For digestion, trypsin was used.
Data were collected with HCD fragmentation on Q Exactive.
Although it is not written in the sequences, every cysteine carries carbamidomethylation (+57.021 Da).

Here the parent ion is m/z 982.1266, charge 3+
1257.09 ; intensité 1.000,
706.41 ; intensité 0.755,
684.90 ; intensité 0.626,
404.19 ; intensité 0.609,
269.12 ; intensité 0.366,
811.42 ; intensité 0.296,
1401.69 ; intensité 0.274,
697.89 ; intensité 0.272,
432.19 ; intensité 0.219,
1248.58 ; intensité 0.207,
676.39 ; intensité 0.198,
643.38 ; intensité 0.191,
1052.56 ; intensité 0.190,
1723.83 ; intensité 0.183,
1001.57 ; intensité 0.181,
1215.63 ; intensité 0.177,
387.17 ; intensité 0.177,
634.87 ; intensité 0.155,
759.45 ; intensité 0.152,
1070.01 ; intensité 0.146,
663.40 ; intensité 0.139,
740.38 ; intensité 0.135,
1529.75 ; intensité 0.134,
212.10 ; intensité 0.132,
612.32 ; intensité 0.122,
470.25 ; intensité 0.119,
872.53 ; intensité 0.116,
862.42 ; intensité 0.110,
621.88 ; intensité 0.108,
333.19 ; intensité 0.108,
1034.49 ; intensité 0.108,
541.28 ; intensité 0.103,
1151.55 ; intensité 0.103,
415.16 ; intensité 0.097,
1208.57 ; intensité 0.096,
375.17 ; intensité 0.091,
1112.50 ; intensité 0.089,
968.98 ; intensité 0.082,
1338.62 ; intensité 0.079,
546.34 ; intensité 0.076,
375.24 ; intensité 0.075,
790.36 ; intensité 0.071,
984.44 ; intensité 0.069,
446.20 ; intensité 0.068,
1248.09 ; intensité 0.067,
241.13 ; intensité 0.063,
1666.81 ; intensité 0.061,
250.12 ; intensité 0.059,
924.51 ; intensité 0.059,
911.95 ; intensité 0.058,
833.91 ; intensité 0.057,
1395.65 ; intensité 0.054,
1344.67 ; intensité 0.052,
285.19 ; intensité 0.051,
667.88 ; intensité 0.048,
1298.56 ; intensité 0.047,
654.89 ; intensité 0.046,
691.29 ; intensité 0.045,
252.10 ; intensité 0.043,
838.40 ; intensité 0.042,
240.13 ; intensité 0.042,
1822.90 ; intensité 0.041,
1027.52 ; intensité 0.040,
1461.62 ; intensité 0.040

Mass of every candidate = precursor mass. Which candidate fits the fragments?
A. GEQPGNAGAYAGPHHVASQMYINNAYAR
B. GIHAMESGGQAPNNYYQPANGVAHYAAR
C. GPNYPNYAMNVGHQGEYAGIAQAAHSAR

Chosen: C (GPNYPNYAMNVGHQGEYAGIAQAAHSAR). Matching b and y ions: 0 for A, 0 for B and 28 for C.

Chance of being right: 0.99
What each peak is:
333.19	y3
470.25	y4
541.28	y5
612.32	y6
740.38	y7
811.42	y8
924.51	y9
1052.56	y11
1215.63	y12
1344.67	y13
1401.69	y14
1529.75	y15
1666.81	y16
833.91	y16++
1723.83	y17
862.42	y17++
1822.90	y18
911.95	y18++
968.98	y19++
1034.49	y20++
1070.01	y21++
1151.55	y22++
1208.57	y23++
1257.09	y24++
1338.62	y25++
1395.65	y26++
269.12	b3
432.19	b4
1248.09	y24-H2O++
1248.58	y24-NH3++
252.10	b3-NH3
415.16	b4-NH3
241.13	a3
404.19	a4
212.10	int PN
375.17	int PNY
446.20	int PNYA
691.29	int PNYAMN